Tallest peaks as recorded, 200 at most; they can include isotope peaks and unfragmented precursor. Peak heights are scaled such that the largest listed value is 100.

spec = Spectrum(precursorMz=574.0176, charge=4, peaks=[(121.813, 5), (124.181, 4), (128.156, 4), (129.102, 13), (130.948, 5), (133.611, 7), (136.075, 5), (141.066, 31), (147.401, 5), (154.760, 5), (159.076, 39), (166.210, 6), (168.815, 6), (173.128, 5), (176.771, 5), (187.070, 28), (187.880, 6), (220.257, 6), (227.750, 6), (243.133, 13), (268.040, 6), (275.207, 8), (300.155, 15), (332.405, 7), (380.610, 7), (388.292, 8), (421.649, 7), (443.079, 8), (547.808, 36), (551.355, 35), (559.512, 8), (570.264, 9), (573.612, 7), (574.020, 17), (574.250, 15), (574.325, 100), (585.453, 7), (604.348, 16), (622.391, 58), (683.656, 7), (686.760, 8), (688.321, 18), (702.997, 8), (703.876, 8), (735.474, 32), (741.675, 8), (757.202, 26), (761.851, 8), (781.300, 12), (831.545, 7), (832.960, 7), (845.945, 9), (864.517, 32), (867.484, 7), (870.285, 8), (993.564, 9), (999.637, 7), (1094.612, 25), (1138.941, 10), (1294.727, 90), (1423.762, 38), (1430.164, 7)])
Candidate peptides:
#1 ADLEM(ox)QIESLTEELAYLKK plus an iron(III) ion in place of three protons (+52.911 Da), site not determined | 0.90
Taxon: Homo sapiens | Neutral mass: 2292.041 Da
Peak identities:
- y2, 275.21
- y3, 388.29
- y4, 551.36
- y5, 622.39
- y6, 735.47
- y7, 864.52
- y8, 993.56
- y9, 1094.61
- y9 2+, 547.81
- y10 2+, 604.35
- y11, 1294.73
- y12, 1423.76
- y14 2+, 832.96
- y17 3+, 703.00
- b2, 187.07
- b3, 300.16
- b6, 757.20
- b7, 870.29
- y1-H2O, 129.10
- y12-NH3 2+, 703.88
- a2, 159.08
- precursor 4+, 574.02
- internal IE, 243.13
- internal LE(fe)M(ox), 443.08
- immonium Y, 136.08

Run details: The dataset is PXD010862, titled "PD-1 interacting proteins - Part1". The analysed material came from Mus musculus. The sample: material: CD4+ effector T cells; extract: Strep-Tactin affinity purification of PD-1 complexes. Digested with trypsin. MS used: Orbitrap Fusion Lumos. Fragments with a clear isotope pattern were recalculated as singly charged ions.